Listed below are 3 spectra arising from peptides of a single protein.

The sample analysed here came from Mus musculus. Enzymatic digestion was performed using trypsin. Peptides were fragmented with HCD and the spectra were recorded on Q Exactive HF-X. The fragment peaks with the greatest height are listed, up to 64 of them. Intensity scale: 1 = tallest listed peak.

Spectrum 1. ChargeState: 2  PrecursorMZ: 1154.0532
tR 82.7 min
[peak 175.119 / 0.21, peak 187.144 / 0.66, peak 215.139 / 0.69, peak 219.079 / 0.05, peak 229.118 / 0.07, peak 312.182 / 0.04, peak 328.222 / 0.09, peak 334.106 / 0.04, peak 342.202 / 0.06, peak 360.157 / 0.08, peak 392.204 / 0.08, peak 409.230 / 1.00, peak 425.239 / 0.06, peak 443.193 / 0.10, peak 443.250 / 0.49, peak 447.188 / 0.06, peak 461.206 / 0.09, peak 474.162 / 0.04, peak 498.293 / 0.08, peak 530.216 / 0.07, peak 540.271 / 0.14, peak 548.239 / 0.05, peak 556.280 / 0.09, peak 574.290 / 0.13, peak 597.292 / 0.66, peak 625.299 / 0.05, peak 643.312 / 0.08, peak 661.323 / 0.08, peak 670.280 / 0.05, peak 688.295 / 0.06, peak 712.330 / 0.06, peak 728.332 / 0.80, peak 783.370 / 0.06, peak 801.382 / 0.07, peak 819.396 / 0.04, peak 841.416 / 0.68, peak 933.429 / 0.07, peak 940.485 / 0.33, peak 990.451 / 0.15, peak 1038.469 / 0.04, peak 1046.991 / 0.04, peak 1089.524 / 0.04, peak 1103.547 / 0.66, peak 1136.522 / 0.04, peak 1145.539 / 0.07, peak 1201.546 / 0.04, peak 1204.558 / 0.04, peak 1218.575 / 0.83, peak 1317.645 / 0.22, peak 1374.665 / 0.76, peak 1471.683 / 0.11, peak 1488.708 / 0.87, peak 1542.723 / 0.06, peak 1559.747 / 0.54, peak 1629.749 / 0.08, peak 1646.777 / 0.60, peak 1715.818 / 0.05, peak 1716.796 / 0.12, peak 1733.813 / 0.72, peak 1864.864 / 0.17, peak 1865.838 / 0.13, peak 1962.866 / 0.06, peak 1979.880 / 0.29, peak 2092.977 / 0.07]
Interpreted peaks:
175.119 → y1
312.182 → y2
409.230 → y3
540.271 → y4
597.292 → y5
728.332 → y6
841.416 → y7
940.485 → y8
1103.547 → y9
1218.575 → y10
1317.645 → y11
1374.665 → y12
1488.708 → y13
1559.747 → y14
1646.777 → y15
1733.813 → y16
1864.864 → y17
1979.880 → y18
2092.977 → y19
1046.991 → y19²⁺
215.139 → b2
328.222 → b3
443.250 → b4
574.290 → b5
661.323 → b6
819.396 → b8
933.429 → b9
990.451 → b10
1089.524 → b11
1204.558 → b12
392.204 → y3-NH3
1201.546 → y10-NH3
1471.683 → y13-NH3
1542.723 → y14-NH3
1629.749 → y15-NH3
1716.796 → y16-NH3
1962.866 → y18-NH3
1038.469 → y19-NH3²⁺
425.239 → b4-H2O
556.280 → b5-H2O
643.312 → b6-H2O
801.382 → b8-H2O
187.144 → a2
1145.539 → parent-NH3²⁺
219.079 → int(MS)
229.118 → int(ID)
334.106 → int(DMS)
342.202 → int(IID)
360.157 → int(IDM)
447.188 → int(IDMS)
Call: TIIDMSSANGVDYVIMGMPHR, 0.99

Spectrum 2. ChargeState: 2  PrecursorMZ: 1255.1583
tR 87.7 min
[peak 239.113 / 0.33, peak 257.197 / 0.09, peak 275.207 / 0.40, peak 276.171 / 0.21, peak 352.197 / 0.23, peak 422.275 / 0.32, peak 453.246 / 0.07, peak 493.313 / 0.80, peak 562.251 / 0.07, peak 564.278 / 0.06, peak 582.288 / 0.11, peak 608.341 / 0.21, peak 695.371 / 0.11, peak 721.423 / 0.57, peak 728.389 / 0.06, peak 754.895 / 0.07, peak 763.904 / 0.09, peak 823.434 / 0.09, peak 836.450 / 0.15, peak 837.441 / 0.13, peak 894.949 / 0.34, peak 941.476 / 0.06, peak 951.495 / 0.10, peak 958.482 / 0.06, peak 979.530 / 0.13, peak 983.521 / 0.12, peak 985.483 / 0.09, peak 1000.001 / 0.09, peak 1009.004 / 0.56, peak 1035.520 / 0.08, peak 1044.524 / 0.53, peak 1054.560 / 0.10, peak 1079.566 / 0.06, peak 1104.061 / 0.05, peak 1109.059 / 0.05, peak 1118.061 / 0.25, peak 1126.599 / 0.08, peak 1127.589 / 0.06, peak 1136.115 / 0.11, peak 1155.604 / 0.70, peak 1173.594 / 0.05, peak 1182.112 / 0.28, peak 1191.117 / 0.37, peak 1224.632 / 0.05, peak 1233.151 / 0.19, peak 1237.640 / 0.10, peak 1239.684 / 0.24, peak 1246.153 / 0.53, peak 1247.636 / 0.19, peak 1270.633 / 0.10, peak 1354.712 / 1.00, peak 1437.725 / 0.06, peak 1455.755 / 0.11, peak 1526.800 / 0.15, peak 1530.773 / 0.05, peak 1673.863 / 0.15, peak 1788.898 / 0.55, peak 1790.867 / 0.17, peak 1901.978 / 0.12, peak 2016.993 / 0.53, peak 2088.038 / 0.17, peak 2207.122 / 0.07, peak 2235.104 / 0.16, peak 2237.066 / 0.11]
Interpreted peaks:
275.207 → y2
422.275 → y3
493.313 → y4
608.341 → y5
721.423 → y6
836.450 → y7
983.521 → y8
1054.560 → y9
1155.604 → y10
1270.633 → y11
1530.773 → y13
1079.566 → y18²⁺
1136.115 → y19²⁺
239.113 → b2
352.197 → b3
453.246 → b4
582.288 → b5
695.371 → b6
823.434 → b7
979.530 → b8
1126.599 → b9
1239.684 → b10
1354.712 → b11
1455.755 → b12
728.389 → b12²⁺
1526.800 → b13
763.904 → b13²⁺
1673.863 → b14
837.441 → b14²⁺
1788.898 → b15
894.949 → b15²⁺
1901.978 → b16
951.495 → b16²⁺
2016.993 → b17
1009.004 → b17²⁺
2088.038 → b18
1044.524 → b18²⁺
2235.104 → b19
1118.061 → b19²⁺
1182.112 → b20²⁺
257.197 → y2-H2O
1127.589 → y19-NH3²⁺
564.278 → b5-H2O
754.895 → b13-H2O²⁺
1000.001 → b17-H2O²⁺
1035.520 → b18-H2O²⁺
1109.059 → b19-H2O²⁺
1173.594 → b20-NH3²⁺
2207.122 → a19
1246.153 → parent-H2O²⁺
276.171 → int(FK)
Call: THLTELQRFLDTAFDLDAFKK, 0.95; or HTLTELQRFLDTAFDLDAFKK, 0.05
Two adjacent residues could be the other way round.

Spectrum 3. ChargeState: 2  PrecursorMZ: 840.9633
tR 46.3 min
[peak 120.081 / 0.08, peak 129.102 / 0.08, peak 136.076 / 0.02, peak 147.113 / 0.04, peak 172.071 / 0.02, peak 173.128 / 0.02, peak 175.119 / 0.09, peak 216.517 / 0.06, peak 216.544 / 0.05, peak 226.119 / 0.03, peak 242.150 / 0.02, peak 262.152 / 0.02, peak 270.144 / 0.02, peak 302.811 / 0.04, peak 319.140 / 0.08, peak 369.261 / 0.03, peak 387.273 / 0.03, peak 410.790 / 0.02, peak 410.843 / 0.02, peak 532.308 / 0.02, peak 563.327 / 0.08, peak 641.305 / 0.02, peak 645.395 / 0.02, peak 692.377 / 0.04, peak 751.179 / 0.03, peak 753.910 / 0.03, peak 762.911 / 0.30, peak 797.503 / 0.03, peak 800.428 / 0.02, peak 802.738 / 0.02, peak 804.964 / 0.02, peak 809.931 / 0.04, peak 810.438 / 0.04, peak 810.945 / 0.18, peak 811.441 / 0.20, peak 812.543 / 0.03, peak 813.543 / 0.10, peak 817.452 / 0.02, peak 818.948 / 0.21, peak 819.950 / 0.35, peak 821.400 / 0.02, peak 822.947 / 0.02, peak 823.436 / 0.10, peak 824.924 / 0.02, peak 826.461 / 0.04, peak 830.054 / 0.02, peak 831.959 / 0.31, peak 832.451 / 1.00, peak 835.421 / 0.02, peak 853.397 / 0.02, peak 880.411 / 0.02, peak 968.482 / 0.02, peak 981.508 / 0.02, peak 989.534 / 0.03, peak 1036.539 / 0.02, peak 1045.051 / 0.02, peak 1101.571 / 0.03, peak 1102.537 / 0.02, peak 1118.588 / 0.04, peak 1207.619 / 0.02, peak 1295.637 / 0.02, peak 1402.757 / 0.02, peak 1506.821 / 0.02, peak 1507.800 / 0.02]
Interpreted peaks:
175.119 → y1
563.327 → y4
692.377 → y5
821.400 → y6
968.482 → y7
369.261 → b3
989.534 → b8
1118.588 → b9
1506.821 → b12
753.910 → b12²⁺
1207.619 → y9-H2O
1295.637 → y10-NH3
1101.571 → b9-NH3
831.959 → parent-H2O²⁺
832.451 → parent-NH3²⁺
242.150 → int(LQ)
120.081 → imm. F
Call: LVRSTRFEEFLQR, 0.99

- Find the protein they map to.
  2-oxoglutarate dehydrogenase complex component E1 (Ogdh, Q60597).

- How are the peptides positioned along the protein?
  LVRSTRFEEFLQR (258-270), TIIDMSSANGVDYVIMGMPHR (292-312), THLTELQRFLDTAFDLDAFKK (1001-1021).

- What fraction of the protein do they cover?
  They cover 5% of the protein, 55 of its 1023 residues.